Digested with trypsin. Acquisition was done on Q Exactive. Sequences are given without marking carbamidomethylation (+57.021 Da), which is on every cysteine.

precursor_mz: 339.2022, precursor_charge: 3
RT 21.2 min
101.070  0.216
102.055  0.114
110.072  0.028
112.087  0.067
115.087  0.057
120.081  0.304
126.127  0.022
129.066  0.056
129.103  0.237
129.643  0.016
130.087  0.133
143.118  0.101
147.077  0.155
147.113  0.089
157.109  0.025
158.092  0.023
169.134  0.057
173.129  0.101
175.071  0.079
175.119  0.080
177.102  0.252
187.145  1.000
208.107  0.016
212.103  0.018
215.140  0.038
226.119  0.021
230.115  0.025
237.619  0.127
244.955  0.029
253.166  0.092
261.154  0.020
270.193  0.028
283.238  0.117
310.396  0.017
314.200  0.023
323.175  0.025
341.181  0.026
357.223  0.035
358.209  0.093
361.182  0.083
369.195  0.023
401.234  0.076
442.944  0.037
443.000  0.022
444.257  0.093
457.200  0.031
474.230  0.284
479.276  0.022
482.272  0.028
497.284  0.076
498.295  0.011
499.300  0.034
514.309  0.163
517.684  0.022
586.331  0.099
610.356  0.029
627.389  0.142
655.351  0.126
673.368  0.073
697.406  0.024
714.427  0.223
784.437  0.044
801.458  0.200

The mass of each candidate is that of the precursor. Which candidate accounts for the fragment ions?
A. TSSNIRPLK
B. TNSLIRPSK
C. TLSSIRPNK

Answer: C

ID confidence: 99%
Annotation: 112.087: imm. R-NH3, 129.103: y1-H2O, 130.087: y1-NH3, 147.077: internal SS-CO, 147.113: y1, 175.071: internal SS, 187.145: a2, 212.103: internal PN, 215.140: b2, 261.154: y2, 270.193: internal IR, 314.200: y5++, 341.181: y3-NH3, 357.223: internal SIR, 358.209: y3, 401.234: y7++, 444.257: internal SSIR, 497.284: y4-NH3, 514.309: y4, 627.389: y5, 697.406: y6-NH3, 714.427: y6, 784.437: y7-NH3, 801.458: y7